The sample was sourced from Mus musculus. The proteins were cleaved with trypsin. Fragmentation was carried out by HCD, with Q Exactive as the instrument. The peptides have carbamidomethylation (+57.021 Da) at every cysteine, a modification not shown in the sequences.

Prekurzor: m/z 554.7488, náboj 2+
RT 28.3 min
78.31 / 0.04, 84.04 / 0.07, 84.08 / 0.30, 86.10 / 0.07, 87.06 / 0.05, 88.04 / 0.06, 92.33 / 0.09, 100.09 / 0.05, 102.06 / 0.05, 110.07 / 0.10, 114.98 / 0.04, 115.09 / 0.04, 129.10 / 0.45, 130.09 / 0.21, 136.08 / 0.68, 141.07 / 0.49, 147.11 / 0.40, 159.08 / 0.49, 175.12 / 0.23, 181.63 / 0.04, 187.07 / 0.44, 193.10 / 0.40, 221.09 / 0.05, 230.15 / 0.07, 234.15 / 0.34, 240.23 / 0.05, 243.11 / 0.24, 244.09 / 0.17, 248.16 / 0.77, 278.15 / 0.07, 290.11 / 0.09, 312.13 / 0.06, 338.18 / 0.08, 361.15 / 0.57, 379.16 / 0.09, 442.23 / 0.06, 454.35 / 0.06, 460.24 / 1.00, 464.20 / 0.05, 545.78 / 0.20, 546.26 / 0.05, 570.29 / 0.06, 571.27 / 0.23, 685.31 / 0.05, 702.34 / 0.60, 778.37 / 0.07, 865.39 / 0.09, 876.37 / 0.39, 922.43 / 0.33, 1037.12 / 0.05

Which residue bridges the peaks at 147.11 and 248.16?
Difference 101.05, in line with threonine (T) (residue mass 101.05).

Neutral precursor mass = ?
The expression (m/z − 1.00728) × 2 evaluates to 1107.483 Da.

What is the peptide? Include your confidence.
ADGYNQPDTK [99%]

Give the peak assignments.
y1 +K	147.11
y2 +T	248.16
y4 +PD	460.24
y6 +NQ	702.34
y8 +GY	922.43
b2 +AD	187.07
b3 +G	244.09
y1-H2O	129.10
y1-NH3	130.09
y2-H2O	230.15
y4-H2O	442.23
y5-H2O	570.29
y5-NH3	571.27
y6-NH3	685.31
a2	159.08
int(GY-CO)	193.10
int(GY)	221.09
int(NQ)	243.11
immonium Q-NH3	84.04
immonium K-NH3	84.08
immonium N	87.06
immonium D	88.04
immonium Y	136.08

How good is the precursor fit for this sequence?
Calc. m/z 554.7489, error -0.2 ppm.